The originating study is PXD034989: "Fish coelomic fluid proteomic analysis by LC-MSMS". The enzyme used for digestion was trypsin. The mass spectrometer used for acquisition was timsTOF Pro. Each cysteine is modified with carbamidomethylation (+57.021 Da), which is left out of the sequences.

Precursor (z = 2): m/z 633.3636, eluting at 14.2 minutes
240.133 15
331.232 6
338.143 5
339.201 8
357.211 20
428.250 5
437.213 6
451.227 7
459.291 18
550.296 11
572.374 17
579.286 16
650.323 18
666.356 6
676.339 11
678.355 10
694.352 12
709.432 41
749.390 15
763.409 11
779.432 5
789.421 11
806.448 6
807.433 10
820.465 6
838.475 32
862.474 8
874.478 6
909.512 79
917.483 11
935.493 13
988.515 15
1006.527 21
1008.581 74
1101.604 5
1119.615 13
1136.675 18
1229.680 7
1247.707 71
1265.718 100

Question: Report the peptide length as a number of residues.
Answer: Its length is 11 residues.

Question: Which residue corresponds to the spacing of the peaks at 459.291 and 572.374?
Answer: For a gap of 113.083, the match is leucine or isoleucine (L/I), with residue mass 113.084.

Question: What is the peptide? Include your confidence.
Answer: EKVAEHIQALK
Reliability: 99%

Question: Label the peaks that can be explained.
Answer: 331.232 y3 +ALK, 459.291 y4 +Q, 572.374 y5 +I, 709.432 y6 +H, 838.475 y7 +E, 909.512 y8 +A, 1008.581 y9 +V, 1136.675 y10 +K, 357.211 b3 +EKV, 428.250 b4 +A, 694.352 b6 +EH, 807.433 b7 +I, 935.493 b8 +Q, 1006.527 b9 +A, 1119.615 b10 +L, 820.465 y7-H2O, 240.133 b2-H2O, 339.201 b3-H2O, 676.339 b6-H2O, 789.421 b7-H2O, 917.483 b8-H2O, 988.515 b9-H2O, 1101.604 b10-H2O, 666.356 a6, 779.432 a7, 1265.718 parent, 338.143 int AEH, 437.213 int VAEH, 451.227 int AEHI

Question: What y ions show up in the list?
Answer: y3, y4, y5, y6, y7, y8, y9 and y10.

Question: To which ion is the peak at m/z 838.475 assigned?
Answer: m/z 838.475 corresponds to y7, i.e. the last 7 residues (EHIQALK), charge 1+.

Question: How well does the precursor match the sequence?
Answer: Compared with the calculated m/z (633.3642), the error amounts to -1.0 ppm.

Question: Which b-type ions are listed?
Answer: b3, b4, b6, b7, b8, b9 and b10.